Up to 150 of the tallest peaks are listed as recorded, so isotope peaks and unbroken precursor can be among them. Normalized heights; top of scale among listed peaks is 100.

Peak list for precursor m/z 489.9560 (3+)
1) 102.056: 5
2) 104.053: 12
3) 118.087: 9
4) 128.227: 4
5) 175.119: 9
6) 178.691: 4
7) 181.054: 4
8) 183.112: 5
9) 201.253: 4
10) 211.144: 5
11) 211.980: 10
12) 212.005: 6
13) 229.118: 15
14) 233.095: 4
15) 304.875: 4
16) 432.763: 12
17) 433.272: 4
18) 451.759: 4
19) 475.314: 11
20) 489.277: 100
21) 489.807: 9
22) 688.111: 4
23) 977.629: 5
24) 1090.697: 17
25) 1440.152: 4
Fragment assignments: 102.056 (imm(E)), 104.053 (imm(M)), 118.087 (y1), 211.144 (internal LP), 229.118 (y2-H2O), 432.763 (b7++), 1090.697 (b9)
Match: RRPMILPIIMEV - 0.90
Molecular formula: C66H118N18O15S2
Theoretical neutral mass: 1466.8465 Da
Mass error: -0.3 ppm
Explained intensity: 28%
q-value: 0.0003
Protein: Ribonuclease J1 (rnjA, Q45493)
Protein positions: 544-555
Measured neutral mass: 1466.846 Da
Order not shown by the fragments: R1-P7, M10-E11

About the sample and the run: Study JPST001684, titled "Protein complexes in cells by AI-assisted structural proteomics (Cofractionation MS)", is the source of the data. Sample origin: Bacillus subtilis subsp. subtilis str. 168. Sample details: strain: 168. The protease here was trypsin. MS/MS acquired on Q Exactive.